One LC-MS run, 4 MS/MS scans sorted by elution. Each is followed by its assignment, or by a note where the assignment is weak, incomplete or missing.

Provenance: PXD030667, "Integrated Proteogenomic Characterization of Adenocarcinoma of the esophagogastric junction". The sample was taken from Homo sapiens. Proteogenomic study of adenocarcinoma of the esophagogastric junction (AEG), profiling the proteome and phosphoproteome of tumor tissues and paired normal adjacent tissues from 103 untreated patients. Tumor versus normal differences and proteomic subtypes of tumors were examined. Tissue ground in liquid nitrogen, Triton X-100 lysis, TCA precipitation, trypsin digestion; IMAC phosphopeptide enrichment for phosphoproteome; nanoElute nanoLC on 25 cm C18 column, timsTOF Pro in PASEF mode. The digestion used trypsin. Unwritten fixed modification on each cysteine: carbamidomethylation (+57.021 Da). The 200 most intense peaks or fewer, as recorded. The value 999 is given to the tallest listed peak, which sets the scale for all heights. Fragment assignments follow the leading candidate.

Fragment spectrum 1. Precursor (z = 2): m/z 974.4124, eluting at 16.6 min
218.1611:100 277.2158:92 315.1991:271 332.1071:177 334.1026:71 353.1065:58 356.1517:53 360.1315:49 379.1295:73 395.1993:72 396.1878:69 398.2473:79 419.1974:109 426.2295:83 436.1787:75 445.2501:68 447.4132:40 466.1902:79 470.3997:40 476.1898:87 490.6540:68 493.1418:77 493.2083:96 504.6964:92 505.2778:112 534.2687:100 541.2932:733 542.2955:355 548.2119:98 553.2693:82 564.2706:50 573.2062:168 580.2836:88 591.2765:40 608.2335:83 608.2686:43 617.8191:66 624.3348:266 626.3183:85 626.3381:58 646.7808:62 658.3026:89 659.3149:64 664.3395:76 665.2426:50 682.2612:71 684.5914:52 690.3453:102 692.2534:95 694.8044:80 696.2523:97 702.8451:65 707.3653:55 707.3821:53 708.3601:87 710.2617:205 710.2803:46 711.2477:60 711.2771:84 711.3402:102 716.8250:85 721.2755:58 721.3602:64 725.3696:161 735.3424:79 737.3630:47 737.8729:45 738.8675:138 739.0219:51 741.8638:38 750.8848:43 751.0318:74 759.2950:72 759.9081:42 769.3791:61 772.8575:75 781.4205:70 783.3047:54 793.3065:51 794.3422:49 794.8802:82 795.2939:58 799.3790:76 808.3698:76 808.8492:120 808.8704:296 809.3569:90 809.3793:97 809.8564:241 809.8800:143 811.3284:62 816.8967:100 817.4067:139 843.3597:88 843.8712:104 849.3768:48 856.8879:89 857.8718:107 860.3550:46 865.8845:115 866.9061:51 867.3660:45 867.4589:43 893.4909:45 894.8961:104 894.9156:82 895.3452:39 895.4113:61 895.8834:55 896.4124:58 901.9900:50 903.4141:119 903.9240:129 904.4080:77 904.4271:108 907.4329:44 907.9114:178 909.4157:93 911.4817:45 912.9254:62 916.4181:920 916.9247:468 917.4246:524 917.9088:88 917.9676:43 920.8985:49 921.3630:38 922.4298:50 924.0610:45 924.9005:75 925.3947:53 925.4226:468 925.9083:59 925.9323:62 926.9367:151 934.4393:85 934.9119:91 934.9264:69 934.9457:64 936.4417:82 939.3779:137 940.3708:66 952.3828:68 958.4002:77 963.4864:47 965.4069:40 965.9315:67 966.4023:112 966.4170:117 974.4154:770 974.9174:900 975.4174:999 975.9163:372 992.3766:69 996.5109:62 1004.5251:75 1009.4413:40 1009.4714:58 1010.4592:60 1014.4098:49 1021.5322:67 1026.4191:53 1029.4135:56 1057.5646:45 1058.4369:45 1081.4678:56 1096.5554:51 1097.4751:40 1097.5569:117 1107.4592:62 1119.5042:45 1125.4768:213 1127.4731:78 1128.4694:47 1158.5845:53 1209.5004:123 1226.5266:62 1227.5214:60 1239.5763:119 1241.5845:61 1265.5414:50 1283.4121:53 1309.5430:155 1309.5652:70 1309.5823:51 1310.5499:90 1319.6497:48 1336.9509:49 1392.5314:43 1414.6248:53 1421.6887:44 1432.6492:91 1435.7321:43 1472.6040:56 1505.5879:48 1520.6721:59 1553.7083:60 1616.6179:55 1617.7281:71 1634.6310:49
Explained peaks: y3 +PAK at 315.1991 | y5 +PE at 541.2932 | y8 +VTT[Phospho] at 922.4298 | y9 +S at 1009.4714 | y13 at 1432.6492 | y13(2+) at 716.8250 | y15(2+) +PS at 808.8704 | y16(2+) +N at 865.8845 | b3 +GCN at 332.1071 | b6 +PSG at 573.2062 | b7 +H at 710.2617 | b8 +T at 811.3284 | b9 +Q at 939.3779 | b10 +S at 1026.4191 | b11 +V at 1125.4768 | b12 +T at 1226.5266 | y4-18 at 426.2295 | y6-98 at 624.3348 | y7-98 at 725.3696 | y9-98 at 911.4817 | y10-18 at 1119.5042 | y13-18 at 1414.6248 | y14-98 at 1421.6887 | y14-98(2+) at 711.3402 | y16-98(2+) at 816.8967 | y16-18(2+) at 856.8879 | b7-18 at 692.2534 | b8-18 at 793.3065 | b9-18 at 921.3630 | b10-18(2+) at 504.6964 | b11-18 at 1107.4592 | b12-17 at 1209.5004 | b13-98 at 1309.5652 | b15-17 at 1616.6179 | a11 at 1097.4751 | p-98(2+) at 925.4226 | p-18(2+) at 965.4069 | p(2+) at 974.4154 | y5 M+1 at 542.2955 | y15(2+) M+1 at 809.3793 | y15(2+) M+2 at 809.8800 | p-98(2+) M+1 at 925.9323 | p(2+) M+1 at 974.9174 | p(2+) M+2 at 975.4174 | p(2+) M+3 at 975.9163 | b12 M+1 at 1227.5214
Suggested sequence: GCNPSGHTQSVTT[Phospho]PEPAK (95%)

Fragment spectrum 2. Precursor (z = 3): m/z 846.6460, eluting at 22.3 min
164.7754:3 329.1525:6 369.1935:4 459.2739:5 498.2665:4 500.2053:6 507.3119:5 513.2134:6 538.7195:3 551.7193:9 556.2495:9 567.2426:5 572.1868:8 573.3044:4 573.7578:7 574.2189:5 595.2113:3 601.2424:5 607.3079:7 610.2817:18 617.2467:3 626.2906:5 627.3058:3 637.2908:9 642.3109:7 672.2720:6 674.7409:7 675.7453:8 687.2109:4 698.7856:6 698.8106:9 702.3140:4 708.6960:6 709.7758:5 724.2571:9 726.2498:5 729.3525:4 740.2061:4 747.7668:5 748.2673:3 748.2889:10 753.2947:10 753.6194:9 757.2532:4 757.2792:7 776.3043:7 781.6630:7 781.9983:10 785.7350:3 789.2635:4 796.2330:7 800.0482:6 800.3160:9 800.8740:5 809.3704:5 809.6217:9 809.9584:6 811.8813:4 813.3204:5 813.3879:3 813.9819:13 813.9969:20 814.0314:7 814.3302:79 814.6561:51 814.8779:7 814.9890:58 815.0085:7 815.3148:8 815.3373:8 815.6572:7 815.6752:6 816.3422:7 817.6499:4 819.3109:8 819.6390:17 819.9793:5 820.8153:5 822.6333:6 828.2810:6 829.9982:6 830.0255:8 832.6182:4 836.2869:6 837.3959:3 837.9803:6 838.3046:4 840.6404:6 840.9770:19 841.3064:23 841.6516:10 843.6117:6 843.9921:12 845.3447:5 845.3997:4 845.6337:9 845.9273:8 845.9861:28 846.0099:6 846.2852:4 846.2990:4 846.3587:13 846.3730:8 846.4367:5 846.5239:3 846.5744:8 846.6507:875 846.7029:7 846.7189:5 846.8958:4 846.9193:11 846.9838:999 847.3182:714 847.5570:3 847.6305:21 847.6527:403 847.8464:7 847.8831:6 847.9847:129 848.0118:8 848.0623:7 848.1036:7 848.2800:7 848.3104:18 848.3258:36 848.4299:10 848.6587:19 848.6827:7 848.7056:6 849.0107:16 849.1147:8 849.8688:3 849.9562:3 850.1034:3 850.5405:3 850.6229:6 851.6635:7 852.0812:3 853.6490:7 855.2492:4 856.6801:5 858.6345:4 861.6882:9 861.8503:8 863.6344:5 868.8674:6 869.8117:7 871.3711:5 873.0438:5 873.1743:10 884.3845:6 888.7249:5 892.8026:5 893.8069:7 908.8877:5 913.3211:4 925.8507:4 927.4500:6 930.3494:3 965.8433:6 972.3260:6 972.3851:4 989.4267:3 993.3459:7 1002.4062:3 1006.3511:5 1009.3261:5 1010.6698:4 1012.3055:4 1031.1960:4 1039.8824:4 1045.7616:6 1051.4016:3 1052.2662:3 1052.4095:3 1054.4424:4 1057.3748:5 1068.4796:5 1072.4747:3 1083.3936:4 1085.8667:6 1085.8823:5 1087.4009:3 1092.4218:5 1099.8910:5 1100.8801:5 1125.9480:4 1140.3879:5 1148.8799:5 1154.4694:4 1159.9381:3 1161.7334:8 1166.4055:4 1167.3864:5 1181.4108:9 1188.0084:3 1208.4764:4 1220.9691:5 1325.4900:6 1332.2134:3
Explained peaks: y3 +GHR at 369.1935 | y6 +GAE at 626.2906 | y8 +EE at 884.3845 | y9(2+) +D at 500.2053 | y10 +S[Phospho] at 1166.4055 | y15(2+) at 869.8117 | y19(2+) at 1148.8799 | b4 at 556.2495 | b6 +DE at 800.3160 | y13-98(2+) at 698.7856 | y15-98(2+) at 820.8153 | y19-98(2+) at 1099.8910 | b5-98 at 573.3044 | b9-18 at 1083.3936 | p-98(3+) at 813.9969 | p-18(3+) at 840.6404 | p-17(3+) at 840.9770 | p(3+) at 846.6507 | p-17(3+) M+1 at 841.3064
Suggested sequence: LKFS[Phospho]DEEDGRDS[Phospho]DEEGAEGHR (90%)

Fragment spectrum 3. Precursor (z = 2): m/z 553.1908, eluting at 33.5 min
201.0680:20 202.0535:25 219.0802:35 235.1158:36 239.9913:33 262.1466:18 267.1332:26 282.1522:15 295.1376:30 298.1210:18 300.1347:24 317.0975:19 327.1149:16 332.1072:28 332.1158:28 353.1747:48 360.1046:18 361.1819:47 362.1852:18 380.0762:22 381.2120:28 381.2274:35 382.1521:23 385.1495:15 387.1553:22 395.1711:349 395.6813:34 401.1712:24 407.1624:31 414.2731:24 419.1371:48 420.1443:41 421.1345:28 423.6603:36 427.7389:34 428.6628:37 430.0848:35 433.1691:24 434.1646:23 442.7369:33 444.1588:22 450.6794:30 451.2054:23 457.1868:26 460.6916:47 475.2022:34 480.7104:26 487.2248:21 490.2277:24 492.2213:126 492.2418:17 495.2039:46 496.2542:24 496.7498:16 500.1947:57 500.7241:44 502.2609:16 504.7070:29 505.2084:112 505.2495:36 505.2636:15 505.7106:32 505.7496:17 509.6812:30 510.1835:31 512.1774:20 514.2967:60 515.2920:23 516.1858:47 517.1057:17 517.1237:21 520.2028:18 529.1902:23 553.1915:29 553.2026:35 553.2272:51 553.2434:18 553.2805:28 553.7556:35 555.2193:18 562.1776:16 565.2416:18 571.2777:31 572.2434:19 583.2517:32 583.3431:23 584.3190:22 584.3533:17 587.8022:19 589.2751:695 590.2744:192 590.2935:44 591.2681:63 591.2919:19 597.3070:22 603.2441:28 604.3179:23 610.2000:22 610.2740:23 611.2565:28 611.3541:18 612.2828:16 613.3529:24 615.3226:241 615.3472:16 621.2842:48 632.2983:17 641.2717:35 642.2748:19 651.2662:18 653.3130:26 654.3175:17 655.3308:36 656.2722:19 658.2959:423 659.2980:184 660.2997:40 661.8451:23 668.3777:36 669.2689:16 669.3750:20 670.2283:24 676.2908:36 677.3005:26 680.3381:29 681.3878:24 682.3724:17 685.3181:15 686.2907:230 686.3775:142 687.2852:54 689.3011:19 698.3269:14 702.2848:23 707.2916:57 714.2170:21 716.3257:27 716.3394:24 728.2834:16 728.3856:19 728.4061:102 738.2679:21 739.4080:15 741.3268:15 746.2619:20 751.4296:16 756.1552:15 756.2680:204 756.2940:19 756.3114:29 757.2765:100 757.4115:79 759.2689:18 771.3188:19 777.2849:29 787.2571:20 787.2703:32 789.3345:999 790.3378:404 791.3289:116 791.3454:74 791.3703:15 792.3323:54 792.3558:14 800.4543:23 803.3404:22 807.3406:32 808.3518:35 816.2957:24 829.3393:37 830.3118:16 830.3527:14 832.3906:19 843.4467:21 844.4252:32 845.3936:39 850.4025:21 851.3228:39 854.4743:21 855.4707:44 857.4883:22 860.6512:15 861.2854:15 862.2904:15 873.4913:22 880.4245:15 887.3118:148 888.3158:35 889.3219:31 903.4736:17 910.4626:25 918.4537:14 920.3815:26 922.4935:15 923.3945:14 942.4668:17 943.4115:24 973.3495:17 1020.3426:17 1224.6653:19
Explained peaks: y3 +ADR at 361.1819 | y4 +M at 492.2213 | y5 +P at 589.2751 | y5(2+) at 295.1376 | y6 +S[Phospho] at 756.2680 | y7 +M at 887.3118 | y7(2+) at 444.1588 | y8(2+) +M at 509.6812 | b2 +SM at 219.0802 | b4 +MS[Phospho] at 517.1237 | y4-17 at 475.2022 | y5-17 at 572.2434 | y6-98 at 658.2959 | y6-18 at 738.2679 | y7-98 at 789.3345 | y7-98(2+) at 395.1711 | y8-98 at 920.3815 | y8-98(2+) at 460.6916 | b2-18 at 201.0680 | b3-18 at 332.1072 | b4-98 at 419.1371 | b5-98 at 516.1858 | p(2+) at 553.1915 | internal PMA at 300.1347 | internal MMS[Phospho] at 430.0848 | y3 M+1 at 362.1852 | y8(2+) M+1 at 510.1835 | y5 M+1 at 590.2744 | y6-98 M+1 at 659.2980 | y6-98 M+2 at 660.2997 | y6 M+1 at 757.2765 | y7-98 M+1 at 790.3378 | y7-98 M+2 at 791.3454 | y7-98 M+3 at 792.3558 | y7 M+1 at 888.3158 | y7 M+2 at 889.3219
Suggested sequence: SMMS[Phospho]PMADR (99%)

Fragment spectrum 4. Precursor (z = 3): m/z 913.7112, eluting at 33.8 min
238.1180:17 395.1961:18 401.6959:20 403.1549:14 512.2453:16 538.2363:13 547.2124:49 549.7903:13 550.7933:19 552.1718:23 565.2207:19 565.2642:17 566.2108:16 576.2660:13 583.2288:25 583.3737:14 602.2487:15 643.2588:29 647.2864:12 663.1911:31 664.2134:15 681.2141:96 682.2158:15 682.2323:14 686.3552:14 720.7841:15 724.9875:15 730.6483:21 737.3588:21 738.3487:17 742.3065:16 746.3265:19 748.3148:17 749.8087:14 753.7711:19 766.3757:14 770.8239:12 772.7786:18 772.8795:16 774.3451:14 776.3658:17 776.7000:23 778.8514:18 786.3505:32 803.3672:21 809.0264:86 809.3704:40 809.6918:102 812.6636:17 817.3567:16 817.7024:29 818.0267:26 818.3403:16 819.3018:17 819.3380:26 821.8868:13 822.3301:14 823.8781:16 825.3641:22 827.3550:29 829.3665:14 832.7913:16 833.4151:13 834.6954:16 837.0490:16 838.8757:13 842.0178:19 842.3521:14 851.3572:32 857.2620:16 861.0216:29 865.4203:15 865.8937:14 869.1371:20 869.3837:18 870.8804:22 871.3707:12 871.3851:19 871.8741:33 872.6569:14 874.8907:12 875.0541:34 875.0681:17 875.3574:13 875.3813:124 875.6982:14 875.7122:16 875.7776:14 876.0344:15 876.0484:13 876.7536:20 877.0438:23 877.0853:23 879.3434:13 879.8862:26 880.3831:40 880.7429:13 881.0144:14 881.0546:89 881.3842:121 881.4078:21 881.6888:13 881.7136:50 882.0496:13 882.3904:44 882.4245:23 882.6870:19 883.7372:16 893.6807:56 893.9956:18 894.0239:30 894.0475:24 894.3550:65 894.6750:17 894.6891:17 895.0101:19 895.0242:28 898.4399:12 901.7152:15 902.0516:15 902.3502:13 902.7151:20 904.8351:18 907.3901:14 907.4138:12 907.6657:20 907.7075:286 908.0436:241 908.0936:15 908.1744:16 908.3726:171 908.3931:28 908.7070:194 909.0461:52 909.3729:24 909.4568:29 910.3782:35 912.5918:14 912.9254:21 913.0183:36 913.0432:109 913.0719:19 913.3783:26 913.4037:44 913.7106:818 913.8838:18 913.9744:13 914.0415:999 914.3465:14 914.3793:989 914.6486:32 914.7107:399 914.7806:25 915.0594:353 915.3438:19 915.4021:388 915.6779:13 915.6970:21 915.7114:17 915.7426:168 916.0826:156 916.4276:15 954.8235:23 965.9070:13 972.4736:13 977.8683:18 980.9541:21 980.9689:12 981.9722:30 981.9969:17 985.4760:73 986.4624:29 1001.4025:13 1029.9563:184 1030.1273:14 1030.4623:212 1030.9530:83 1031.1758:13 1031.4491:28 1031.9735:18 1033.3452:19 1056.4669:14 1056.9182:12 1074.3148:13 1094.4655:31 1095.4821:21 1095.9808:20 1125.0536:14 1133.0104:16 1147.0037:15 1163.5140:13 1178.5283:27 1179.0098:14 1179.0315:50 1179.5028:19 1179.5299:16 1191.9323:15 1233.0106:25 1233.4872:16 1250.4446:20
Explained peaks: y6 at 833.4151 | y11(2+) at 774.3451 | y17(2+) at 1029.9563 | y18(2+) +E at 1094.4655 | y20(2+) +PA at 1178.5283 | b5 at 552.1718 | b6 +E at 681.2141 | y8-18 at 1095.4821 | y13-18(2+) at 829.3665 | y17-98(2+) at 980.9689 | b6-98 at 583.2288 | b6-18 at 663.1911 | p-98(3+) at 881.0546 | p-18(3+) at 907.7075 | p(3+) at 913.7106 | internal PSQAGA at 512.2453 | b6 M+1 at 682.2158 | p-98(3+) M+1 at 881.3842 | p-98(3+) M+2 at 881.7136 | p-98(3+) M+3 at 882.0496 | p-18(3+) M+1 at 908.0436 | p-18(3+) M+2 at 908.3726 | p-18(3+) M+3 at 908.7070 | p(3+) M+1 at 914.0415 | p(3+) M+2 at 914.3793 | p(3+) M+3 at 914.7107 | y17(2+) M+1 at 1030.4623 | y20(2+) M+1 at 1179.0315 | y20(2+) M+2 at 1179.5299
Suggested sequence: ESS[Phospho]PAEPSQAGAYDRLS[Phospho]PHHWEK (35%) / ESS[Phospho]PAEPSQAGAY[Phospho]DRLSPHHWEK (10%) / ES[Phospho]SPAEPSQAGAYDRLS[Phospho]PHHWEK (10%)